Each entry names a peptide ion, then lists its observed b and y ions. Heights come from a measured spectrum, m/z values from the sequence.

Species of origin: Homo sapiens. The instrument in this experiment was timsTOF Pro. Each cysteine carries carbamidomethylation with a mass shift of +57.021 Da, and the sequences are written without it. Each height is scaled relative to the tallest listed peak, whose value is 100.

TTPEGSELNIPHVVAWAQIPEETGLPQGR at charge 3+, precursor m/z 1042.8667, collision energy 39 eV
```text
429.198[66] b4
570.336[64] y5
627.357[71] y6
901.957[74] b17++
965.987[84] b18++
1022.529[97] b19++
1043.047[100] y19++
1083.543[50] y10
1196.627[33] y11
1324.686[60] y12
1462.749[49] y27++
```

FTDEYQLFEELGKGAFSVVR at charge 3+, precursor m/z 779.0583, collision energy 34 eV
```text
249.123[64] b2
364.150[73] b3
460.769[58] y9++
493.193[100] b4
581.833[85] y11++
607.356[55] y5
646.354[38] y12++
656.256[9] b5
678.393[43] y6
719.888[92] y13++
735.415[70] y7
776.430[42] y14++
784.315[47] b6
840.459[83] y15++
863.510[81] y8
897.399[10] b7
920.531[54] y9
921.991[68] y16++
986.512[86] y17++
1033.615[49] y10
1044.026[98] y18++
1094.550[85] y19++
1438.769[8] y13
1551.853[8] y14
```

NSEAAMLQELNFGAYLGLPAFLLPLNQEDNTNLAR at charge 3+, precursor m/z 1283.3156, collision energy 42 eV
```text
963.508[78] y17++
1087.509[45] b10
1287.629[31] y11
1348.620[50] b12
1497.766[100] y13
```

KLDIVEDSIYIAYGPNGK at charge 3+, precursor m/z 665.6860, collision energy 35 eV
```text
357.213[67] b3
472.251[100] y5
569.366[32] b5
635.315[36] y6
706.352[66] y7
813.435[31] b7
819.436[41] y8
900.467[16] b8
1176.615[63] b10
```

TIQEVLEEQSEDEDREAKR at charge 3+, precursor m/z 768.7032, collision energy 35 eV
```text
343.198[59] b3
472.240[51] b4
571.309[79] b5
659.395[52] y5
746.337[100] y12++
810.858[8] y13++
813.435[81] b7
867.400[76] y14++
916.935[78] y15++
942.478[54] b8
981.456[48] y16++
1045.485[47] y17++
1070.536[75] b9
```

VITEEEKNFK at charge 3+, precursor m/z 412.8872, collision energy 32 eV
```text
294.181[33] y2
408.224[100] y3
512.751[63] y8++
536.319[71] y4
665.362[10] y5
794.404[41] y6
923.447[59] y7
```

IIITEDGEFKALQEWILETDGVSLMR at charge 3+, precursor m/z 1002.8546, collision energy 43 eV
```text
340.259[60] b3
419.243[58] y3
570.350[100] b5
605.344[34] y5
617.329[55] y11++
662.365[39] y6
685.377[60] b6
777.392[28] y7
794.417[40] b14++
878.440[49] y8
887.457[63] b15++
943.999[58] b16++
1007.483[34] y9
1018.509[31] b9
1120.567[30] y10
1217.641[38] b11
1233.651[52] y11
1390.694[87] y24++
```

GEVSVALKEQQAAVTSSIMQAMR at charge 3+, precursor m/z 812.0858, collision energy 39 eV
```text
286.140[64] b3
373.172[51] b4
377.197[71] y3
462.225[86] y8++
472.240[55] b5
585.312[57] b11++
597.802[66] y11++
636.296[100] y5
656.361[19] b7
749.380[59] y6
784.456[52] b8
836.412[64] y7
913.499[61] b9
923.444[41] y8
982.009[31] y18++
1024.491[97] y9
1031.543[90] y19++
1075.059[66] y20++
1123.560[49] y10
1169.616[53] b11
```

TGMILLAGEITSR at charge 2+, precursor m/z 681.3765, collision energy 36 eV
```text
290.117[23] b3
363.199[31] y3
403.201[39] b4
476.283[15] y4
516.285[28] b5
605.325[17] y5
662.347[84] y6
733.384[100] y7
846.468[40] y8
959.552[49] y9
1072.636[16] y10
```

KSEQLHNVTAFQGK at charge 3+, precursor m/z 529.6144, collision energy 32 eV
```text
479.261[54] y4
550.298[84] y5
554.791[85] b10++
557.804[100] y10++
586.320[50] b5
621.833[94] y11++
651.346[36] y6
692.354[70] b12++
723.378[86] b6
729.870[77] y13++
750.414[62] y7
837.421[70] b7
864.457[60] y8
1001.516[35] y9
1114.600[29] y10
1255.643[61] b11
```

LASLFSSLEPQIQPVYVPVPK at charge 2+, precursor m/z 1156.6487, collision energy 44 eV
```text
440.287[78] y4
532.313[48] b5
539.355[60] y5
619.345[32] b6
702.419[15] y6
706.377[44] b7
819.461[80] b8
898.540[52] y8
948.504[100] b9
1026.598[30] y9
1045.556[15] b10
1173.615[25] b11
1286.699[36] b12
1364.794[54] y12
1493.836[40] y13
```